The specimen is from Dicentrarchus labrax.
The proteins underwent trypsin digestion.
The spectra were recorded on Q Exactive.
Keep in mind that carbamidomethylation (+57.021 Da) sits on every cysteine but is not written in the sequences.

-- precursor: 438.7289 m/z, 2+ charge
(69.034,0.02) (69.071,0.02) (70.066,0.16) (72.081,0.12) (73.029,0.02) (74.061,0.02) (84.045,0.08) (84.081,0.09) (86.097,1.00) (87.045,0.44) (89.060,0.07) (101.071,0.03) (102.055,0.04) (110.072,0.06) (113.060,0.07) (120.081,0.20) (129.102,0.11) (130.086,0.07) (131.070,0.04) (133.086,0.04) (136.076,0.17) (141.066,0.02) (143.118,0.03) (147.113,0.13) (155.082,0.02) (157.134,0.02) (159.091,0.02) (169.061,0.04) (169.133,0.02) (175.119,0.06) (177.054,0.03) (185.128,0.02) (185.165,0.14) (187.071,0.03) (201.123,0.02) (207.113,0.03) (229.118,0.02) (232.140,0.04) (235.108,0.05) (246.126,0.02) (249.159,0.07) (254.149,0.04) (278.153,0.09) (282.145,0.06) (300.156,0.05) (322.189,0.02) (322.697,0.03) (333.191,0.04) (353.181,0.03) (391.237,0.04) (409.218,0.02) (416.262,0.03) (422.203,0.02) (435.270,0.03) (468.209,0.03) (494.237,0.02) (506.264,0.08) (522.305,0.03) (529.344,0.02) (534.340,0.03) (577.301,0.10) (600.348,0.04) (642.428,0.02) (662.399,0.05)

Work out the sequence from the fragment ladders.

The precursor at m/z 438.7289 with charge 2+ has a neutral mass of 875.443 Da.

Stepping through the y ions from the C-terminus, beginning from water plus a proton (19.018):
y1 147.113: +128.095 = K
y2 278.153: +131.040 = M
y3 391.237: +113.084 = L/I
y4 506.264: +115.027 = D
y5 577.301: +71.037 = A
From the last y ion to the intact peptide (MH+): 299.15 = a gap, perhaps L/I + W

b series read N-terminus first; origin at a proton (1.007):
b ion 187.071: +186.064 = a gap, perhaps W, or A + D, or E + G
b ion 300.156: +113.085 = L/I

Partial sequence: (186.064 Da)LADLMK. Each L may be isoleucine.

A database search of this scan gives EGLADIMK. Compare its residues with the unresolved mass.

186.064: EG, 186.064 by calculation
Whole peptide: calculated 875.442 Da, measured 875.443.

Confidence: 99%
Peak annotations:
| m/z | ion |
|---|---|
| 84.05 | immonium E-H2O |
| 84.08 | immonium K-NH3 |
| 86.10 | immonium L/I |
| 102.06 | a1 |
| 129.10 | y1-H2O |
| 130.09 | y1-NH3 |
| 147.11 | y1 |
| 169.06 | b2-H2O |
| 187.07 | b2 |
| 278.15 | y2 |
| 282.15 | b3-H2O |
| 300.16 | b3 |
| 353.18 | b4-H2O |
| 391.24 | y3 |
| 468.21 | b5-H2O |
| 506.26 | y4 |
| 577.30 | y5 |